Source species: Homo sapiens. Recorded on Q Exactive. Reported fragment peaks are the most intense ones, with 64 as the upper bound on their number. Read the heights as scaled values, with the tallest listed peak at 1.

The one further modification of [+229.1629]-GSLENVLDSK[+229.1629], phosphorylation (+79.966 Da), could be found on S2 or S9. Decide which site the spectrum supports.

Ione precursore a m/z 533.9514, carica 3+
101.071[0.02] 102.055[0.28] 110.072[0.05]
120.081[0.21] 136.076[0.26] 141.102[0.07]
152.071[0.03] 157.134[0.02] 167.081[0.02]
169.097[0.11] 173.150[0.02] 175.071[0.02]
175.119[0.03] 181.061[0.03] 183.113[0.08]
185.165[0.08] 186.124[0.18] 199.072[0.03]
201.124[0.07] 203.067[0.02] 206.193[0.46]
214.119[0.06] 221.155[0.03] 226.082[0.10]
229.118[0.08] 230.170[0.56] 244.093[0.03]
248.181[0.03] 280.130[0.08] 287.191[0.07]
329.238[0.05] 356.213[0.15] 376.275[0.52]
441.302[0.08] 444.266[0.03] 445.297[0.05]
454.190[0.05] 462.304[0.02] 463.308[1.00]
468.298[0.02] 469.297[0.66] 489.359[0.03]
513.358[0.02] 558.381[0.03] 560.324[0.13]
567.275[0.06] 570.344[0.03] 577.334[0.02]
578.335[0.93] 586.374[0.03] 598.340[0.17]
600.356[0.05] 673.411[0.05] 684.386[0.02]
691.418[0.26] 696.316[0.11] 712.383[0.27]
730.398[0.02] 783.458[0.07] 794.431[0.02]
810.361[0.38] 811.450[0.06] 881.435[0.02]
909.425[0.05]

Localized to S2: [+229.1629]-GS[+79.9663]LENVLDSK[+229.1629]. y2 at 463.308, y3 at 578.335 and b5 at 810.361 will fit S2 but will not fit S9.

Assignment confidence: near certain
Assigned peaks:
- 102.055: imm E
- 175.071: internal-DS-CO
- 186.124: internal-NV-CO
- 201.124: internal-LD-CO
- 203.067: internal-DS
- 214.119: internal-NV
- 226.082: internal-EN-H2O
- 229.118: internal-LD
- 230.170: cleaved tag
- 244.093: internal-EN
- 287.191: b1
- 356.213: b2-H3PO4
- 376.275: y1
- 445.297: y2-H2O
- 454.190: b2
- 463.308: y2
- 469.297: b3-H3PO4
- 560.324: y3-H2O
- 567.275: b3
- 578.335: y3
- 598.340: b4-H3PO4
- 673.411: y4-H2O
- 691.418: y4
- 696.316: b4
- 712.383: b5-H3PO4
- 810.361: b5
- 811.450: b6-H3PO4
- 881.435: a6
- 909.425: b6